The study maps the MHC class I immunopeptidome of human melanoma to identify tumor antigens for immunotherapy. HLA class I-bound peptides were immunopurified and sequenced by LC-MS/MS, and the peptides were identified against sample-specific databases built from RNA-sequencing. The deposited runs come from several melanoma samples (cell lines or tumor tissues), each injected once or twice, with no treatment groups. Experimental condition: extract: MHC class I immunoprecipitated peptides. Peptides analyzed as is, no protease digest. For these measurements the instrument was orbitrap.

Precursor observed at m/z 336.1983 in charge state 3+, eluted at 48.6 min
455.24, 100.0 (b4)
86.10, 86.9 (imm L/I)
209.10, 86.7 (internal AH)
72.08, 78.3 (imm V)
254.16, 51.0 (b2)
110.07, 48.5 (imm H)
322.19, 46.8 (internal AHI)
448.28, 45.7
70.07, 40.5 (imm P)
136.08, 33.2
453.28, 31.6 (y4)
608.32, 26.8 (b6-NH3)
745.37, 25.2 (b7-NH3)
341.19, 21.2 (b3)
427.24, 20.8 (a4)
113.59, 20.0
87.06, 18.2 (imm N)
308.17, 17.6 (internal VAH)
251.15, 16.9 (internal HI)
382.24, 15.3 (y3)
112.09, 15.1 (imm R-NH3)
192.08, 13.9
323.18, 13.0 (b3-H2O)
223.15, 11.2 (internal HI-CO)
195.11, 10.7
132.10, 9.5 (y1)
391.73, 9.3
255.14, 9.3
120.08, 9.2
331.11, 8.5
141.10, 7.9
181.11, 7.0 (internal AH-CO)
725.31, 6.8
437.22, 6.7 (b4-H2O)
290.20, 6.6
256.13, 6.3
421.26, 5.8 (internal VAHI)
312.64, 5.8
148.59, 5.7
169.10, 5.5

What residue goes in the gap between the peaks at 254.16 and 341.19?
The gap comes to 87.03. The residue that fits is serine (S), residue mass 87.03.

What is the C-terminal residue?
Leucine or isoleucine, written L/I.

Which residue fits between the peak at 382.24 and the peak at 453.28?
The gap equals 71.04 and corresponds to alanine (A), which has a residue mass of 71.04.

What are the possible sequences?
RPSNVAHIL
Conf.: almost certain, 99%

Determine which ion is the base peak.
m/z 455.24 is assigned as b4, that is, the first 4 residues (RPSN), charge 1+.

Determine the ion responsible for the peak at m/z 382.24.
What appears at m/z 382.24 is y3, namely the last 3 residues (HIL), charge 1+.

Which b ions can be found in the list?
b2, b3 and b4.

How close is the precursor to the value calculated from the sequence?
A theoretical m/z of 336.1979 puts the error at +1.1 ppm.